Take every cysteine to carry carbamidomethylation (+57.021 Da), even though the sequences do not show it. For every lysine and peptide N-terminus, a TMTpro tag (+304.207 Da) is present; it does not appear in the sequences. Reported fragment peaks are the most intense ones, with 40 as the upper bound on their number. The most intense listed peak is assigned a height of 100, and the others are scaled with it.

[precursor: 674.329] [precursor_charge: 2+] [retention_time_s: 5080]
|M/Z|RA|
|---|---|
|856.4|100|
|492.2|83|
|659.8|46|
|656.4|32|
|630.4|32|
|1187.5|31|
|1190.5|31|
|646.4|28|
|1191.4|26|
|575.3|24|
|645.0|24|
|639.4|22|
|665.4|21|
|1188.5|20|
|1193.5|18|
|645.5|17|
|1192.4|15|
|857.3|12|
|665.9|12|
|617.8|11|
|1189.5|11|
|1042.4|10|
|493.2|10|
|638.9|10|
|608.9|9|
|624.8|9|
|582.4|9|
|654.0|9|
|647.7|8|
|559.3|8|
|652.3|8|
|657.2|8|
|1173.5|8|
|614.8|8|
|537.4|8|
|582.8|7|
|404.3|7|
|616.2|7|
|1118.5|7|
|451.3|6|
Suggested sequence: GFTMDWMR 85%
Modified residues: only the fixed ones; Molecular formula: C54[13C]7H91N13[15N]2O15S2; Explained intensity: 33%; Cleavages seen: 3 of 7; Source protein: N-acetylmuramoyl-L-alanine amidase domain-containing protein (KY5_5376c, A0A291QFY1); Location: 181-188; Taxon: Streptomyces formicae; Measured neutral mass: 1346.643 Da
Assigned peaks: b5 at 856.4 | y3 at 492.2 | precursor-18^2 at 665.4 | b5 iso1 at 857.3 | b6 at 1042.4 | y3 iso1 at 493.2 | a3 at 582.4 | b7 at 1173.5

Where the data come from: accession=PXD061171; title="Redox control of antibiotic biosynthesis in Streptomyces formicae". Origin (species): Streptomyces formicae. Protease for the digest: trypsin. Acquisition details: instrument Orbitrap Eclipse, fragmentation CID. The fragment scans are low resolution (about ±0.5 m/z).